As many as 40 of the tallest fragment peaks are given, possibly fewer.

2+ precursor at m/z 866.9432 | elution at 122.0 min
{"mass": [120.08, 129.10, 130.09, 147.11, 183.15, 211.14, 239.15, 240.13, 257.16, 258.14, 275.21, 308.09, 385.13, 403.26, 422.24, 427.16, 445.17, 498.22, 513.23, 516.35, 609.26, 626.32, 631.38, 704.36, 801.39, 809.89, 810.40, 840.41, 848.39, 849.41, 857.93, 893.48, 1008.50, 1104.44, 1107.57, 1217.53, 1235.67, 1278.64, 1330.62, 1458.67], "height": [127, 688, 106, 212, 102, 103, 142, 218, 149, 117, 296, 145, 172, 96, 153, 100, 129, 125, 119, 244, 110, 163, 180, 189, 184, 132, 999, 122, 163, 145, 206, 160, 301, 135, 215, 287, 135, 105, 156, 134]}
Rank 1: IPDGDKVDFDDIQKK
How sure: 99%
Also possible: none
Formula: C76H121N19O27; Theoretical neutral mass: 1731.8679 Da; Bond coverage: 12 of 14; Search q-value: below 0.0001; Order taken from the database: G4-D5, F9-D10
Marked peaks: imm(F) 120.08, y1-H2O 129.10, y1-NH3 130.09, y1 147.11, a2 183.15, b2 211.14, internal QK 257.16, y2 275.21, internal PDGD 385.13, y3 403.26, b5 498.22, internal PDGDK 513.23, y4 516.35, b11++ 609.26, b6 626.32, y5 631.38, y12++ 704.36, y14-H2O++ 801.39, y14++ 810.40, b8 840.41, precursor-H2O++ 857.93, y7 893.48, y8 1008.50, y9 1107.57, b11 1217.53, y10 1235.67, b12 1330.62, b13 1458.67

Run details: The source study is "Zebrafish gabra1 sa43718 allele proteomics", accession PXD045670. In terms of species, the sample is from Danio rerio. Sample conditions: material: whole brain homogenate. Peptides were generated by digestion with trypsin. Analysis was carried out on Q Exactive.